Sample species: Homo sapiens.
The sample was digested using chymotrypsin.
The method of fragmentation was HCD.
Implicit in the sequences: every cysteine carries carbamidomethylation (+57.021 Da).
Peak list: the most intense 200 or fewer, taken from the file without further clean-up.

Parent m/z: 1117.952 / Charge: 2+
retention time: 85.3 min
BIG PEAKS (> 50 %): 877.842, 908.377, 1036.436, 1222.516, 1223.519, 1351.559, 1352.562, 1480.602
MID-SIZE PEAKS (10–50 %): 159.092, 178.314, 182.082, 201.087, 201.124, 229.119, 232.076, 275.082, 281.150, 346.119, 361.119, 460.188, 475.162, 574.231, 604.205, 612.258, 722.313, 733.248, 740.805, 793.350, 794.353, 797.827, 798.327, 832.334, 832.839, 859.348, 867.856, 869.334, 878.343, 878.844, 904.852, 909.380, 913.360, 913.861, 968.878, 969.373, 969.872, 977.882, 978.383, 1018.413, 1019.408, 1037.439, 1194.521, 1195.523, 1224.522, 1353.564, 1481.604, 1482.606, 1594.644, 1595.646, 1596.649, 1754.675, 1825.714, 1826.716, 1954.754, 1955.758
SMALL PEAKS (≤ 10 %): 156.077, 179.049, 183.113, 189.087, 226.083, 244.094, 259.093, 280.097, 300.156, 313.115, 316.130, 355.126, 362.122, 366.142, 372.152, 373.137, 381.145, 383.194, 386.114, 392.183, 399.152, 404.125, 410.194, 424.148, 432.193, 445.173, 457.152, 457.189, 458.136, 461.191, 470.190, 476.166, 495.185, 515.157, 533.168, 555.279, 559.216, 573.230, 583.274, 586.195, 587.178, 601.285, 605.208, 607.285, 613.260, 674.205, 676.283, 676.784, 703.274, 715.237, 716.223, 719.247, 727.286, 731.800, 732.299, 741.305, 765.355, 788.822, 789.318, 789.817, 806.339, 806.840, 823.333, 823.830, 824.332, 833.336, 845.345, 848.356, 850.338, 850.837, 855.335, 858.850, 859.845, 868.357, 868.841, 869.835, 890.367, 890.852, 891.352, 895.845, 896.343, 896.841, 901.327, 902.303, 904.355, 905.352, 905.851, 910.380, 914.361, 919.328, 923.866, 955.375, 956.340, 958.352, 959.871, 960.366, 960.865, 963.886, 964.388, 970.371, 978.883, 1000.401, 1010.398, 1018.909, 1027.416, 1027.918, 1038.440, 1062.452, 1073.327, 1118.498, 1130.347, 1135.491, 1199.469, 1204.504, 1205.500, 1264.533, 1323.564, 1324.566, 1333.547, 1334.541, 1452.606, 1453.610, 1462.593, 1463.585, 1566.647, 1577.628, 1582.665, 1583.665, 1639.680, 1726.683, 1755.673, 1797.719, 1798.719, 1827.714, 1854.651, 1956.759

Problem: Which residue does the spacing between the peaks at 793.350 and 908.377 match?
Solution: Observed difference: 115.027. Matching residue: aspartate (D). Residue mass: 115.027.

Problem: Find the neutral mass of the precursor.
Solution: M = (m/z − 1.00728) × 2 = 2233.889 Da.

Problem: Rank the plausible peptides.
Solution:
  STFDRDADQWEENCAEVY (confidence 99%)

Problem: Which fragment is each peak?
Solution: y1 = 182.082, y2 = 281.150, y3 = 410.194, y9 = 1199.469, b2 = 189.087, b5 = 607.285, b6 = 722.313, b7 = 793.350, b8 = 908.377, b9 = 1036.436, b10 = 1222.516, b11 = 1351.559, b11++ = 676.283, b12 = 1480.602, b12++ = 740.805, b13 = 1594.644, b13++ = 797.827, b14 = 1754.675, b14++ = 877.842, b15 = 1825.714, b15++ = 913.360, b16 = 1954.754, b16++ = 977.882, b17++ = 1027.416, y3-H2O = 392.183, b8-H2O = 890.367, b9-NH3 = 1019.408, b10-H2O = 1204.504, b11-H2O = 1333.547, b12-H2O = 1462.593, b12-H2O++ = 731.800, b13-NH3 = 1577.628, b13-H2O++ = 788.822, b13-NH3++ = 789.318, b14-H2O++ = 868.841, b14-NH3++ = 869.334, b15-H2O++ = 904.355, b15-NH3++ = 904.852, b16-H2O++ = 968.878, b16-NH3++ = 969.373, a7 = 765.355, a10 = 1194.521, a11 = 1323.564, a12 = 1452.606, a13 = 1566.647, a14 = 1726.683, a15 = 1797.719, AE internal = 201.087, EV-CO internal = 201.124, EV internal = 229.119, CA internal = 232.076, DQ internal = 244.094, EE internal = 259.093, NC internal = 275.082, AEV internal = 300.156, WE internal = 316.130, NCA internal = 346.119, EEN-H2O internal = 355.126, CAE internal = 361.119, EEN internal = 373.137, ENC-H2O internal = 386.114, ENC internal = 404.125, WEE internal = 445.173, CAEV internal = 460.188, ENCA internal = 475.162, EENC internal = 533.168, DQWE internal = 559.216, QWEE internal = 573.230, imm(W) = 159.092, CAE internal iso1 = 362.122, CAEV internal iso1 = 461.191, ENCA internal iso1 = 476.166, b11++ iso1 = 676.784, b12-H2O++ iso1 = 732.299, b12++ iso1 = 741.305, b13-NH3++ iso1 = 789.817, b7 iso1 = 794.353, b13++ iso1 = 798.327, b14-NH3++ iso1 = 869.835, b14++ iso1 = 878.343, b14++ iso2 = 878.844, b15-NH3++ iso1 = 905.352, b15-NH3++ iso2 = 905.851, b8 iso1 = 909.380, b8 iso2 = 910.380, b15++ iso1 = 913.861, b15++ iso2 = 914.361, b16-NH3++ iso1 = 969.872, b16-NH3++ iso2 = 970.371, b16++ iso1 = 978.383, b16++ iso2 = 978.883, b17++ iso1 = 1027.918, b9 iso1 = 1037.439, b9 iso2 = 1038.440, a10 iso1 = 1195.523, b10-H2O iso1 = 1205.500, b10 iso1 = 1223.519, b10 iso2 = 1224.522, a11 iso1 = 1324.566, b11-H2O iso1 = 1334.541, b11 iso1 = 1352.562, b11 iso2 = 1353.564, a12 iso1 = 1453.610, b12-H2O iso1 = 1463.585, b12 iso1 = 1481.604, b12 iso2 = 1482.606, b13 iso1 = 1595.646, b13 iso2 = 1596.649, b14 iso1 = 1755.673, a15 iso1 = 1798.719, b15 iso1 = 1826.716, b15 iso2 = 1827.714, b16 iso1 = 1955.758, b16 iso2 = 1956.759

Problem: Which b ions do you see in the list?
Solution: b2, b5, b6, b7, b8, b9, b10, b11, b12, b13, b14, b15, b16 and b17.

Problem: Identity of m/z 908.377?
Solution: The m/z 908.377 peak is b8, meaning the first 8 residues (STFDRDAD), charge 1+.

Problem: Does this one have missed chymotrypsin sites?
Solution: Uncut after F3 and W10; total 2.